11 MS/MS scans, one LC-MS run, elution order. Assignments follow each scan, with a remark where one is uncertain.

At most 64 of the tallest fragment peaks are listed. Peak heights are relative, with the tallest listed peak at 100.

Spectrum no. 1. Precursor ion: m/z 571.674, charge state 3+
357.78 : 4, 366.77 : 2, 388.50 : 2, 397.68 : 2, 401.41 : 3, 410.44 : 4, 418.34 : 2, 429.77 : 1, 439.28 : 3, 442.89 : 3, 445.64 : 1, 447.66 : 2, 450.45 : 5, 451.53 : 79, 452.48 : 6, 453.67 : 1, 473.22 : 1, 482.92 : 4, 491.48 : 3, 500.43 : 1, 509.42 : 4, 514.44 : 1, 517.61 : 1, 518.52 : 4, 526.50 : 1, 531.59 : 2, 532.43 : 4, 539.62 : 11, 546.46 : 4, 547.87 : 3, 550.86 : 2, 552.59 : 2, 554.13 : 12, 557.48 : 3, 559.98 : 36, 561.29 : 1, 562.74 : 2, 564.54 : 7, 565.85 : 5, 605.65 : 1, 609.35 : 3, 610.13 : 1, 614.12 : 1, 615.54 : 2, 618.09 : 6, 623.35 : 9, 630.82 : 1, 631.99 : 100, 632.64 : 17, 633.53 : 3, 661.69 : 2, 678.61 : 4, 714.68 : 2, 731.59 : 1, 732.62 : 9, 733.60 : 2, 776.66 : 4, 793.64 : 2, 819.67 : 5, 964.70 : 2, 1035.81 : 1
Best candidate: [+304.2071]-AAVSVSTDNIK[+304.2071], 99%
Fragment matches: [(401.41, "b6-H2O++"), (410.44, "b6++"), (451.53, "y1"), (452.48, "y1 M+1"), (491.48, "y6++"), (509.42, "b8-H2O++"), (546.46, "b3"), (564.54, "y2"), (615.54, "b4-H2O"), (631.99, "b10++"), (678.61, "y3"), (732.62, "b5"), (733.60, "b5 M+1"), (776.66, "y4-NH3"), (819.67, "b6")]

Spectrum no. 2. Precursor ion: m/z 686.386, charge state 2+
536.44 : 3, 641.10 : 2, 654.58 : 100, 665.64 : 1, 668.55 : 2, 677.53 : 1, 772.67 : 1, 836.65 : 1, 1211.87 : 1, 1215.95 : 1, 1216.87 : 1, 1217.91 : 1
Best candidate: [+304.2071]-M[+15.9949]AALEVYVR, 90%
Fragment matches: [(536.44, "y4"), (836.65, "b5")]

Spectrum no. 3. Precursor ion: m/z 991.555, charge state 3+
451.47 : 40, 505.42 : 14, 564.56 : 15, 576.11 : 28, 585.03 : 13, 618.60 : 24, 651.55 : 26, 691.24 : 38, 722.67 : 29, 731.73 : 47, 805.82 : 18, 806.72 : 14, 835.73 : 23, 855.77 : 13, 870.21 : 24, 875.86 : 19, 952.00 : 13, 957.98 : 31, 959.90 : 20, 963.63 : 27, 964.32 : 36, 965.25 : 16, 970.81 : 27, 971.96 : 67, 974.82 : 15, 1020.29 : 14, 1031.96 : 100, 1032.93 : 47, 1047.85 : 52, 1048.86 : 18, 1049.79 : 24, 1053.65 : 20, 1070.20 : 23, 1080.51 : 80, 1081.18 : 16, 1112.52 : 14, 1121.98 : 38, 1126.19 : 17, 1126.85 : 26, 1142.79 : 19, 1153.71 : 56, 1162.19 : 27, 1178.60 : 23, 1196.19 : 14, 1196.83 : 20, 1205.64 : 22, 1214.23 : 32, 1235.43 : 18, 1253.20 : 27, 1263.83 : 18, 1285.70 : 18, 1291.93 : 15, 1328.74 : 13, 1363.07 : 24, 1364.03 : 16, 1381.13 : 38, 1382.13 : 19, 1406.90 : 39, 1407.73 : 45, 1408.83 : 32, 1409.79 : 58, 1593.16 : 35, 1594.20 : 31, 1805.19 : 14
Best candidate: [+304.2071]-SILLGSGDSEVTEPDHPVLASIK[+304.2071], 99%
Fragment matches: [(451.47, "y1"), (505.42, "b2"), (564.56, "y2"), (585.03, "y8++"), (618.60, "b3"), (651.55, "y3"), (691.24, "y10++"), (722.67, "y4"), (731.73, "b4"), (835.73, "y5"), (855.77, "y13++"), (875.86, "b6"), (963.63, "y15++"), (971.96, "b16++"), (1020.29, "b17++"), (1031.96, "y7"), (1032.93, "y7 M+1"), (1047.85, "b8"), (1048.86, "b8 M+1"), (1049.79, "y17++"), (1121.98, "y19++"), (1126.19, "b19++"), (1178.60, "y20++"), (1263.83, "b10"), (1363.07, "b11 or y10-H2O"), (1381.13, "y10"), (1382.13, "y10 M+1"), (1593.16, "b13"), (1594.20, "b13 M+1"), (1805.19, "b15")]

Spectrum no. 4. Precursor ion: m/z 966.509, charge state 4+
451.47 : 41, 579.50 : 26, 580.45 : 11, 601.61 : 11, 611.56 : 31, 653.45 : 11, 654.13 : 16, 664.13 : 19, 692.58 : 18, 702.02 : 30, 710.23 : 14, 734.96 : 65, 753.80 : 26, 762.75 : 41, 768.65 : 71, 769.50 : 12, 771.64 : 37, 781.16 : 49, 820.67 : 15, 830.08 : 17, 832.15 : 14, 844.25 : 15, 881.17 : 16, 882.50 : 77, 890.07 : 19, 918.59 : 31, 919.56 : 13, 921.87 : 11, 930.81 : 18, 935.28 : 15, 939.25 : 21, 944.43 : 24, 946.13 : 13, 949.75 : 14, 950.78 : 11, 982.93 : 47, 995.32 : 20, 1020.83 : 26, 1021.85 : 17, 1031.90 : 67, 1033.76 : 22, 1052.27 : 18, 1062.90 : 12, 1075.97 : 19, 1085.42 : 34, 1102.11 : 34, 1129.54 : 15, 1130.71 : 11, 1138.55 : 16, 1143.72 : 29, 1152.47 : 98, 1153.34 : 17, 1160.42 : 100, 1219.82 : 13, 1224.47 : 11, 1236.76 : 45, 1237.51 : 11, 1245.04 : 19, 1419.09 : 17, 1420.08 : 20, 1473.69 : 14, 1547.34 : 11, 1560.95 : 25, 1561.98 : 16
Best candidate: [+304.2071]-EK[+304.2071]GYDK[+304.2071]ELLNVTPEDWDFC[+57.0215]C[+57.0215]K[+304.2071], 99%
Fragment matches: [(451.47, "y1"), (601.61, "b5++"), (611.56, "y2"), (702.02, "b10+++"), (734.96, "b11+++"), (768.65, "b12+++"), (771.64, "y3"), (781.16, "y9++"), (844.25, "b14+++"), (881.17, "y11++"), (882.50, "b7++ or b15+++"), (918.59, "y4"), (919.56, "y4 M+1"), (982.93, "b17+++"), (1031.90, "b18+++"), (1033.76, "y5"), (1052.27, "b10++"), (1102.11, "b11++"), (1152.47, "b12++"), (1219.82, "y6"), (1473.69, "b17++"), (1560.95, "y9"), (1561.98, "y9 M+1")]

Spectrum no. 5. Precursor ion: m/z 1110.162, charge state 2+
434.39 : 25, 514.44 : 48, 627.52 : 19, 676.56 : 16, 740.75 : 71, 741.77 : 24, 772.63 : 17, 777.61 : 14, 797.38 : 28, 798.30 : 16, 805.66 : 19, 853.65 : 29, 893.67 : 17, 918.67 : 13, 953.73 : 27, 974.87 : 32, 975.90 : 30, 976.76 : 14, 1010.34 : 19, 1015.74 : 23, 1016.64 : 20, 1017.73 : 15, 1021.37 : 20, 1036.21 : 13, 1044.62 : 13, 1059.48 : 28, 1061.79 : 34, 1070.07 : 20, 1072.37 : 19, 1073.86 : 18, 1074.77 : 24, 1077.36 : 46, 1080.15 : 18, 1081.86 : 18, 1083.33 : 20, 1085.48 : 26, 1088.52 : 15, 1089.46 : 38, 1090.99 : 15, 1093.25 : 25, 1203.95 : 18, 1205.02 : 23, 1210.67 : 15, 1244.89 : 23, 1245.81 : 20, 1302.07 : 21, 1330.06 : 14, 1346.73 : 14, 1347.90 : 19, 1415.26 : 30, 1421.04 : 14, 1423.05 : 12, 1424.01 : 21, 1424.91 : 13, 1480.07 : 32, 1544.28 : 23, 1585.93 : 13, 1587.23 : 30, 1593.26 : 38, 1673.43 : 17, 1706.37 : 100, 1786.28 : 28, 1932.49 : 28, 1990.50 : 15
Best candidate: [+304.2071]-EIEELK[+304.2071]ELLPEIR, 99%
Fragment matches: [(434.39, "b1"), (514.44, "y4"), (627.52, "y5"), (676.56, "b3"), (740.75, "y6"), (741.77, "y6 M+1"), (777.61, "a4"), (797.38, "b8++"), (805.66, "b4"), (918.67, "b5"), (1302.07, "y8"), (1415.26, "y9"), (1480.07, "b7"), (1544.28, "y10"), (1593.26, "b8"), (1673.43, "y11"), (1706.37, "b9"), (1786.28, "y12"), (1932.49, "b11")]

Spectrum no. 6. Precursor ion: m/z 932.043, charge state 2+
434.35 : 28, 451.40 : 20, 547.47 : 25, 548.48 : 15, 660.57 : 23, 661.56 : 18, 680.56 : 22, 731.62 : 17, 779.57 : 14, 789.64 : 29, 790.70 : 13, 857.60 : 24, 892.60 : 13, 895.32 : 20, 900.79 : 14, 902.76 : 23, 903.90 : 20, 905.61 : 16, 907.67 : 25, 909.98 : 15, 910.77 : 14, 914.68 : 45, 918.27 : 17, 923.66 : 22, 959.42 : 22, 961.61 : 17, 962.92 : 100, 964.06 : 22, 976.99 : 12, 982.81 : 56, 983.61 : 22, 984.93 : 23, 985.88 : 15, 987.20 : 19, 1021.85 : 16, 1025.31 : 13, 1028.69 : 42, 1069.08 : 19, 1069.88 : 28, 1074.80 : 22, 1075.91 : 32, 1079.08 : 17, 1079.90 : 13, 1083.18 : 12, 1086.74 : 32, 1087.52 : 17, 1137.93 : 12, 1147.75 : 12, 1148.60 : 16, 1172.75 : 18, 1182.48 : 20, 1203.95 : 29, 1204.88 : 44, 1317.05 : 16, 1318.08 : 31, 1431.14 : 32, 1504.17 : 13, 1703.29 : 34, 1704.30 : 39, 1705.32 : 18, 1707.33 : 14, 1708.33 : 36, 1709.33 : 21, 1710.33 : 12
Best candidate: [+304.2071]-ELIELTEASLVSVR, 90%
Fragment matches: [(434.35, "b1"), (547.47, "b2"), (660.57, "y6 or b3"), (731.62, "y7"), (789.64, "b4"), (790.70, "b4 M+1"), (902.76, "b5"), (961.61, "y9"), (1074.80, "y10"), (1203.95, "y11 or b8")]

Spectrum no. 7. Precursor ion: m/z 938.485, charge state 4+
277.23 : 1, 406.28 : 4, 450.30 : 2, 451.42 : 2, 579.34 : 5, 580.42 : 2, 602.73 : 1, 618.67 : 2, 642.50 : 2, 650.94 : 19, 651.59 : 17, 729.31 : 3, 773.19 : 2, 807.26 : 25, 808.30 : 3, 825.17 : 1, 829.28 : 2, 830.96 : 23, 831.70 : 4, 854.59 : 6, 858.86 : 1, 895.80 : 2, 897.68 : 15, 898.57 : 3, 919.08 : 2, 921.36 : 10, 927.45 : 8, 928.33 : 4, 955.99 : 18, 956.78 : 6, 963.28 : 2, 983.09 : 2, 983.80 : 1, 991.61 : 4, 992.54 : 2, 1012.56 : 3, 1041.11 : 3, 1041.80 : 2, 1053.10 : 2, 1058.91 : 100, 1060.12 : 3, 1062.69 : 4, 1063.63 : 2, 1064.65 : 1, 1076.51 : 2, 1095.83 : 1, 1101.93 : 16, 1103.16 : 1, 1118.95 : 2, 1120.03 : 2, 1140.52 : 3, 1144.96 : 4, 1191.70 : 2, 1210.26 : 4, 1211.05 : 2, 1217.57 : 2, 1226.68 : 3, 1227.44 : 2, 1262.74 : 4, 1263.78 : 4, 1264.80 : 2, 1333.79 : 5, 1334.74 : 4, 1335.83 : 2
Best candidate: [+42.0106]-MFEEPEWAEAAPVAAGLGPVISRPPPAASSQNK[+304.2071], 99%
Fragment matches: [(450.30, "b3"), (579.34, "b4"), (580.42, "b4 M+1"), (650.94, "y10++"), (729.31, "y11++"), (807.26, "y22+++"), (830.96, "y23+++"), (927.45, "y15++"), (955.99, "y16++"), (991.61, "b7"), (992.54, "b7 M+1"), (1012.56, "y17++"), (1062.69, "b8"), (1063.63, "b8 M+1"), (1191.70, "b9"), (1262.74, "b10"), (1263.78, "b10 M+1"), (1333.79, "b11"), (1334.74, "b11 M+1")]

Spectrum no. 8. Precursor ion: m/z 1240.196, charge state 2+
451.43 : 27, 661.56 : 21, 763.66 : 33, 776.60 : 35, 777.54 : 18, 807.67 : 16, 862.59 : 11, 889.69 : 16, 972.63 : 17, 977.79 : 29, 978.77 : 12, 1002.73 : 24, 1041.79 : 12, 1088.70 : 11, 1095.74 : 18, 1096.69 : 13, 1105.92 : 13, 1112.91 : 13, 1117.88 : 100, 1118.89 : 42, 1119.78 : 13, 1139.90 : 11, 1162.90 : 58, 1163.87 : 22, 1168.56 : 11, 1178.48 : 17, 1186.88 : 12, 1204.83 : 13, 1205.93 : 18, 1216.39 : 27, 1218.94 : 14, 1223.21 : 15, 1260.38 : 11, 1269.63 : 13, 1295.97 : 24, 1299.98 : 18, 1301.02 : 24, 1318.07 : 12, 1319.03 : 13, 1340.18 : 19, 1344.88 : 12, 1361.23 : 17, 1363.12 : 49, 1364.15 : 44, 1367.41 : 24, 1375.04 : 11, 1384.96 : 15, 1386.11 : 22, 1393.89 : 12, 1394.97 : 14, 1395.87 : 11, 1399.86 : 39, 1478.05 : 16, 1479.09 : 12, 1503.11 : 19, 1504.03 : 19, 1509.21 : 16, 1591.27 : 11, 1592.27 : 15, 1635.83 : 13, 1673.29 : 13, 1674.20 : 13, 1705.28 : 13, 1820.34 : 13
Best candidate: [+304.2071]-LQDDILDSLGQGINELK[+304.2071], 99%
Fragment matches: [(451.43, "y1"), (661.56, "b3"), (776.60, "b4"), (777.54, "b4 M+1"), (807.67, "y4"), (889.69, "b5"), (977.79, "y6"), (978.77, "y6 M+1"), (1002.73, "b6"), (1105.92, "y7"), (1117.88, "b7"), (1118.89, "b7 M+1"), (1162.90, "y8"), (1163.87, "y8 M+1"), (1186.88, "b8-H2O"), (1204.83, "b8"), (1299.98, "b9-H2O"), (1318.07, "b9"), (1344.88, "y10-H2O"), (1363.12, "y10"), (1364.15, "y10 M+1"), (1375.04, "b10"), (1478.05, "y11"), (1479.09, "y11 M+1"), (1503.11, "b11"), (1504.03, "b11 M+1"), (1591.27, "y12")]

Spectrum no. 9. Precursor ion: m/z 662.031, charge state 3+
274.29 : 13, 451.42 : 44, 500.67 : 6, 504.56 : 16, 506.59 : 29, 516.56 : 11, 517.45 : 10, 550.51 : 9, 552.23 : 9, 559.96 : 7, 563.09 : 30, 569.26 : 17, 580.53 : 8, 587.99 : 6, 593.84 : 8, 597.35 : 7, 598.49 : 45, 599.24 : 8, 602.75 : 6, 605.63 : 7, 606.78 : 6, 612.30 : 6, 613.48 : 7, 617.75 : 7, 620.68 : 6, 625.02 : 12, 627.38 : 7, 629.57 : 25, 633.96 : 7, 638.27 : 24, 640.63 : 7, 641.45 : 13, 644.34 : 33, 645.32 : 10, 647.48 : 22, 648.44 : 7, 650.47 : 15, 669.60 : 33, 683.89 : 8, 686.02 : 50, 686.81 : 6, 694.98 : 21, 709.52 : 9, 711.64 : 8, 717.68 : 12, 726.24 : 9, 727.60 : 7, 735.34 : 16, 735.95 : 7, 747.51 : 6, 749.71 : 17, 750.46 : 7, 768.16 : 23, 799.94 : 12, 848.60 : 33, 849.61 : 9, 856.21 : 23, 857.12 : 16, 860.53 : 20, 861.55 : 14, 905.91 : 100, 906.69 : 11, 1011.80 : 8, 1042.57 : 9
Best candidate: [+304.2071]-TDDLVYLNVMELVR, 90%
Fragment matches: [(274.29, "y2"), (516.56, "y4"), (559.96, "y9-H2O++"), (563.09, "b7++"), (569.26, "y9++"), (647.48, "y5"), (648.44, "y5 M+1"), (669.60, "b9++"), (848.60, "b5"), (849.61, "b5 M+1"), (856.21, "b12++"), (860.53, "y7"), (861.55, "y7 M+1"), (905.91, "b13++")]

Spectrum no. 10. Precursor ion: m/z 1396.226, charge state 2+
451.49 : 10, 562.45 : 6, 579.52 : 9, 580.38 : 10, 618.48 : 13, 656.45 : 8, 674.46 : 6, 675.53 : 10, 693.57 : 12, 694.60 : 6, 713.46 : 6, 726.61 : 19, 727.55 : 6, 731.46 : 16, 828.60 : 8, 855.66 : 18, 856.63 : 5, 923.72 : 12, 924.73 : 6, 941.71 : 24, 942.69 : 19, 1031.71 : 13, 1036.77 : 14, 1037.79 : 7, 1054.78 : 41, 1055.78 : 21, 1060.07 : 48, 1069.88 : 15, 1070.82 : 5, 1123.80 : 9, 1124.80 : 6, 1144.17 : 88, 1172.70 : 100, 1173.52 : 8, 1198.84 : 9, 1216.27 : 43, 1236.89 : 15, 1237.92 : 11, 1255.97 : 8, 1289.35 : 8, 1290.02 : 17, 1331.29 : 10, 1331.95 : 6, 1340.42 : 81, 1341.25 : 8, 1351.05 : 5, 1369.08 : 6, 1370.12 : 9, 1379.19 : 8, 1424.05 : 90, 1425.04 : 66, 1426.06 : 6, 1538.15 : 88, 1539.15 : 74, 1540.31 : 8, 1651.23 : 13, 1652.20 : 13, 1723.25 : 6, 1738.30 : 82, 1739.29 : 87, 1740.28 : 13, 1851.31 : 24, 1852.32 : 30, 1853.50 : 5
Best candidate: [+42.0106]-ATFSGPAGPILSLNPQEDVEFQK[+304.2071], 99%
Fragment matches: [(451.49, "y1"), (562.45, "y2-NH3"), (579.52, "y2"), (656.45, "b7-H2O"), (674.46, "b7"), (713.46, "b8-H2O"), (726.61, "y3"), (727.55, "y3 M+1"), (731.46, "b8"), (828.60, "b9"), (855.66, "y4"), (856.63, "y4 M+1"), (923.72, "b10-H2O"), (924.73, "b10-H2O M+1"), (941.71, "b10"), (1036.77, "b11-H2O"), (1037.79, "b11-H2O M+1"), (1054.78, "b11"), (1055.78, "b11 M+1"), (1060.07, "y16++"), (1069.88, "y6"), (1070.82, "y6 M+1"), (1123.80, "b12-H2O"), (1124.80, "b12-H2O M+1"), (1198.84, "y7"), (1236.89, "b13-H2O"), (1237.92, "b13-H2O M+1"), (1289.35, "y21++"), (1351.05, "b14-H2O"), (1369.08, "b14"), (1424.05, "y9"), (1425.04, "y9 M+1"), (1538.15, "y10"), (1539.15, "y10 M+1"), (1651.23, "y11"), (1652.20, "y11 M+1"), (1723.25, "b17"), (1738.30, "y12"), (1739.29, "y12 M+1"), (1851.31, "y13"), (1852.32, "y13 M+1")]

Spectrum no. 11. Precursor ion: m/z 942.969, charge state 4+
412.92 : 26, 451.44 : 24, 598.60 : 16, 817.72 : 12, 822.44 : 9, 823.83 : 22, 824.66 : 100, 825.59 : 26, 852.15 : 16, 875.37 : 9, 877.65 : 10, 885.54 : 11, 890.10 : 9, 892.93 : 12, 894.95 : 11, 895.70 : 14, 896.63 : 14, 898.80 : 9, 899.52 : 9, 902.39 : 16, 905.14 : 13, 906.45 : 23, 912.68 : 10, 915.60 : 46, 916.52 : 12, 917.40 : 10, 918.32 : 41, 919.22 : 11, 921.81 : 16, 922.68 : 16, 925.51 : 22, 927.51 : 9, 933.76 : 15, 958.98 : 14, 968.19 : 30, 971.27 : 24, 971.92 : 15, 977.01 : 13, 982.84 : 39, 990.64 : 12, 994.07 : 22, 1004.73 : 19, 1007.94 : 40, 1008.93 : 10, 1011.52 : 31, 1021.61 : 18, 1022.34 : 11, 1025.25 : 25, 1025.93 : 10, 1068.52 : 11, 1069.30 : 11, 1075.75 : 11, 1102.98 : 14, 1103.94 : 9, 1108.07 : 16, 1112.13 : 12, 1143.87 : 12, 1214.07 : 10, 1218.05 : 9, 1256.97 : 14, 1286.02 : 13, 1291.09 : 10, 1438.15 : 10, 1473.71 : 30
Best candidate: [+304.2071]-LESPTTPLLDDM[+15.9949]DGSQDSPIFMYAPEFK[+304.2071], 65%; or [+304.2071]-LESPTTPLLDDMDGSQDSPIFM[+15.9949]YAPEFK[+304.2071], 25%
These differ only in where the modification sits.
Fragment matches, assuming the first: [(412.92, "y4++"), (451.44, "y1"), (598.60, "y2"), (817.72, "y11++ or b12++"), (824.66, "y4"), (825.59, "y4 M+1"), (877.65, "y5-H2O"), (895.70, "y5"), (915.60, "b6-H2O"), (916.52, "b6-H2O M+1"), (933.76, "b6"), (982.84, "y14++"), (1068.52, "y16++ or b17++"), (1112.13, "b18++"), (1143.87, "b8"), (1256.97, "b9"), (1291.09, "b21++"), (1438.15, "b23++")]

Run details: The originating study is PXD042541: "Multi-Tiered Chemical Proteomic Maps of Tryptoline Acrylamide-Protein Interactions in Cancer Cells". Origin (species): Homo sapiens. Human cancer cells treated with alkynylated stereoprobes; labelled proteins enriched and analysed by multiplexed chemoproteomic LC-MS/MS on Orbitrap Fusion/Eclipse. Sample details: strain: Ramos; material: cells. Enzyme: trypsin. Fragmentation used: CID. Low-resolution MS/MS; allow 0.5 m/z on fragment masses.